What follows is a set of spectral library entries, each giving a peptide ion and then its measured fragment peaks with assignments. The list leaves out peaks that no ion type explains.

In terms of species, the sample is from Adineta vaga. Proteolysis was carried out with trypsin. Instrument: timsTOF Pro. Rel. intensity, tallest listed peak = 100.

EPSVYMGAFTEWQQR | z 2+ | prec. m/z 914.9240
377.184 6 [int. GAFT] / 395.194 21 [b4-H2O] / 413.204 6 [b4] / 431.237 7 [y3] / 548.273 3 [a5]
558.258 36 [b5-H2O] / 576.266 14 [b5] / 617.317 16 [y4] / 689.296 10 [b6-H2O] / 707.309 9 [b6]
746.319 13 [b7-H2O] / 746.357 10 [y5] / 764.329 4 [b7] / 817.355 12 [b8-H2O] / 835.364 7 [b8]
847.404 25 [y6] / 964.423 3 [b9-H2O] / 982.436 3 [b9] / 994.474 20 [y7] / 1065.510 11 [y8]
1122.533 41 [y9] / 1253.573 21 [y10] / 1416.637 22 [y11] / 1515.703 2 [y12] / 1699.794 6 [y14]
1828.833 100 [precursor]
How sure: confident, 99%

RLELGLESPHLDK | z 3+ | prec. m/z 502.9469
399.234 14 [b3] / 463.232 8 [int. PHLD] / 484.323 5 [a4] / 512.284 17 [y4] / 512.318 13 [b4]
541.347 15 [a5] / 569.342 100 [b5] / 609.335 23 [y5] / 654.429 25 [a6] / 682.427 38 [b6]
696.370 20 [y6] / 783.471 14 [a7] / 807.403 20 [y7-H2O] / 811.467 24 [b7] / 825.407 19 [y7]
880.490 5 [b8-H2O] / 898.503 10 [b8] / 1506.828 6 [precursor]
How sure: confident, 99%

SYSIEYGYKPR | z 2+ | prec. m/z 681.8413
223.109 23 [a2] / 251.102 11 [b2] / 272.172 9 [y2] / 320.125 14 [b3-H2O] / 330.167 5 [int. SIE]
338.136 18 [b3] / 350.137 4 [int. EYG] / 400.269 9 [y3] / 433.207 13 [b4-H2O] / 513.276 4 [y8 2+]
556.792 9 [y9 2+] / 563.335 9 [y4] / 603.329 7 [y5-NH3] / 620.355 70 [y5] / 638.326 5 [y10 2+]
672.837 4 [precursor-H2O 2+] / 673.343 6 [precursor-H2O 2+ isotope] / 783.416 100 [y6] / 894.453 10 [y7-H2O] / 912.457 89 [y7]
1025.541 17 [y8] / 1112.575 62 [y9] / 1362.675 41 [precursor]
How sure: confident, 99%

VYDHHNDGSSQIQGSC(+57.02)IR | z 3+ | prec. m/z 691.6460
351.671 4 [y6-H2O 2+] / 513.211 6 [b9 2+] / 535.268 12 [y4] / 592.288 84 [y5] / 652.286 8 [b5]
668.289 5 [b12-H2O 2+] / 720.346 100 [y6] / 833.431 40 [y7] / 881.350 6 [b7] / 905.897 8 [y16 2+]
938.371 5 [b8] / 961.490 6 [y8] / 1025.407 7 [b9] / 1212.509 16 [a11] / 1222.490 39 [b11-H2O]
1240.499 55 [b11] / 1241.494 6 [b11 isotope] / 1335.577 9 [b12-H2O] / 1353.588 32 [b12] / 1404.621 11 [y13-NH3]
1481.641 33 [b13] / 2072.921 77 [precursor]
How sure: confident, 99%